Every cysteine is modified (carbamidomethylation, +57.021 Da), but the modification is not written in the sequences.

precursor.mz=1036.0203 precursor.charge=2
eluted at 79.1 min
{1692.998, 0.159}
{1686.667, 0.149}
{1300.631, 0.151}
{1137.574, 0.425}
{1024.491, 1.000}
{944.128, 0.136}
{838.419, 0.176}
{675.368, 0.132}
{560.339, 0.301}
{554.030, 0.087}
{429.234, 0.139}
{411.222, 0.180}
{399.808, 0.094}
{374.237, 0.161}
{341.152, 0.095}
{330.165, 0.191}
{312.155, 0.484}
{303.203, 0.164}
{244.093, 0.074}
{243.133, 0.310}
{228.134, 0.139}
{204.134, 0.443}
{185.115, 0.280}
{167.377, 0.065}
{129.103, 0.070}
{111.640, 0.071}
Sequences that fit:
* LESVLNDYIADYN[Deamidated]SVAVGK (confident)
Formula: C92H143N21O33
Theoretical neutral mass: 2070.0157 Da
Precursor error: +5.0 ppm
Matched intensity: 79%
Bond coverage: 12 of 18
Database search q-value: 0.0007
Protein: Dynein heavy chain at 16F (Dhc16F, Q9VWZ3)
Residues: 2332-2350
Neutral mass: 2070.026 Da
Ion assignments: 129.10: y_1-H2O, 204.13: y_2, 228.13: LN internal, 243.13: b_2, 303.20: y_3, 312.16: b_3-H2O, 330.17: b_3, 374.24: y_4, 411.22: b_4-H2O, 429.23: b_4, 560.34: y_6, 675.37: y_7, 838.42: y_8, 1024.49: y_10, 1137.57: y_11, 1300.63: y_12

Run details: The biological source of the sample is Drosophila melanogaster. Sample details: strain: w1118; material: sperm from seminal vesicles; time: 7 days old; medium: cornmeal medium. Proteins were cut into peptides with trypsin. Instrument of acquisition: Q Exactive.